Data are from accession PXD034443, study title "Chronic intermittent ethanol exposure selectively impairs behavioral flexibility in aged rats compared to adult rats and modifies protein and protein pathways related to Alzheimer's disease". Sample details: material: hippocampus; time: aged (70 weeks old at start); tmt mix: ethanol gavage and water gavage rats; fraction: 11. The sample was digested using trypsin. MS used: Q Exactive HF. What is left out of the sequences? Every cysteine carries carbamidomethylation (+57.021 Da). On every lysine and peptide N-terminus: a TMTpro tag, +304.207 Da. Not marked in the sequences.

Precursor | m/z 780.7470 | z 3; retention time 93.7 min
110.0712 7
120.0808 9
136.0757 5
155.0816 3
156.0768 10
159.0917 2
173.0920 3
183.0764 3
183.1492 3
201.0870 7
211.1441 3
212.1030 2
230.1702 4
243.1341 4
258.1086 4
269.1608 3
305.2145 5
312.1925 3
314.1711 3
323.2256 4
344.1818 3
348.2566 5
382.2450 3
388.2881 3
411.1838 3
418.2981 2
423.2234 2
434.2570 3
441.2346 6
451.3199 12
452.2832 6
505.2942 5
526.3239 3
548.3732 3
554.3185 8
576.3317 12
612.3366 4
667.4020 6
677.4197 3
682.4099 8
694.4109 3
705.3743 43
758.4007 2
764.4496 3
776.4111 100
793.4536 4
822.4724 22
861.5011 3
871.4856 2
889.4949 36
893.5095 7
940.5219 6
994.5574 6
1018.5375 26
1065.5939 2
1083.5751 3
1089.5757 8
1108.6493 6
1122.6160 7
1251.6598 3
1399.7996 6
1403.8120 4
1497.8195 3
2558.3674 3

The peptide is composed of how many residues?
Number of residues: 20.

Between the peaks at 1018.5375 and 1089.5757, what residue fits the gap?
The gap equals 71.0382 and corresponds to alanine (A), which has a residue mass of 71.0371.

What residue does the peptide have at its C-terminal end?
Histidine (H).

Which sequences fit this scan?
  EAAEAIEAEGATAPLTELLH | 99%

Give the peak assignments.
- y1, 156.0768
- y2, 269.1608
- y3, 382.2450
- y5, 612.3366
- y7, 822.4724
- y8, 893.5095
- y9, 994.5574
- y10, 1065.5939
- y11, 1122.6160
- y12, 1251.6598
- b1, 434.2570
- b2, 505.2942
- b3, 576.3317
- b4, 705.3743
- b5, 776.4111
- b6, 889.4949
- b7, 1018.5375
- b8, 1089.5757
- b5-H2O, 758.4007
- b6-H2O, 871.4856
- a6, 861.5011
- AT-H2O internal, 155.0816
- AT internal, 173.0920
- AE-H2O internal, 183.0764
- PL-CO internal, 183.1492
- AE internal, 201.0870
- PL internal, 211.1441
- IE internal, 243.1341
- AEG internal, 258.1086
- PLT internal, 312.1925
- EAI internal, 314.1711
- LTE internal, 344.1818
- PLTE internal, 441.2346
- PLTEL internal, 554.3185
- PLTELL internal, 667.4020
- imm(H), 110.0712
- cleaved tag, 305.2145

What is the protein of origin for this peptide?
Catenin beta-1 (Ctnnb1, Q9WU82), residues 626 to 645.